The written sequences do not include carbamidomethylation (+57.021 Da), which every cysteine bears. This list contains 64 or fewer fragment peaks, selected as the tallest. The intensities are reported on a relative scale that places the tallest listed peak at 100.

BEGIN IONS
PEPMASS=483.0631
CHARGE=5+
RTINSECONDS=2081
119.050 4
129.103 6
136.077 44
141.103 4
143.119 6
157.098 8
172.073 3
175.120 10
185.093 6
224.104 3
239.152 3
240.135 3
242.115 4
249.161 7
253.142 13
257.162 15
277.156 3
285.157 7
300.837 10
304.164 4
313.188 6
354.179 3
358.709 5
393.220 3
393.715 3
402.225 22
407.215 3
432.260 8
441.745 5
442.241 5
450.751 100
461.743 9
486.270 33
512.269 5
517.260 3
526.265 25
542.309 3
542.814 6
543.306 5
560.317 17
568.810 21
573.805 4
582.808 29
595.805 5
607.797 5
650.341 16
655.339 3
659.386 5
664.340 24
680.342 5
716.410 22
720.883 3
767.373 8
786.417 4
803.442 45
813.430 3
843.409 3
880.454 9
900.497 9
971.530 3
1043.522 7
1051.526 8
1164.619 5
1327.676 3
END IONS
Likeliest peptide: GGGISLKHGDEIYIAPSGVQKER (99%)
Modified residues: none; Mass error: +7.7 ppm; Intensity explained: 80%; Backbone bonds with an ion: 15 of 22; Protein: Methylthioribulose-1-phosphate dehydratase (APIP, Q96GX9); Location: 45-67
Fragment annotation: 450.751 -> y8(2+); 803.442 -> y7; 136.077 -> imm. Y; 486.270 -> y9(2+); 582.808 -> b12(2+); 526.265 -> b11(2+); 664.340 -> b13(2+); 402.225 -> y7(2+); 716.410 -> y6; 560.317 -> y4; 257.162 -> a4; 175.120 -> y1; 300.837 -> y8(3+); 900.497 -> y8; 461.743 -> b10(2+); 1051.526 -> b11; 432.260 -> y3; 157.098 -> int. GV; 249.161 -> int. IY-28; 285.157 -> b4; 185.093 -> int. PS; 129.103 -> int. GV-28; 542.814 -> y10(2+); 358.709 -> y6(2+); 442.241 -> y8-17(2+); 441.745 -> y8-18(2+); 659.386 -> y5; 786.417 -> y7-17; 242.115 -> int. PSG; 304.164 -> y2; 573.805 -> b12-18(2+); 720.883 -> b14(2+); 224.104 -> int. PSG-18; 172.073 -> b3; 542.309 -> y4-18; 277.156 -> int. IY; 517.260 -> b11-18(2+); 354.179 -> b5-18; 393.220 -> y7-18(2+); 655.339 -> b13-18(2+); 393.715 -> y7-17(2+); 971.530 -> y9; 1327.676 -> b13

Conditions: In terms of species, the sample is from Homo sapiens. Fragmentation was carried out by HCD.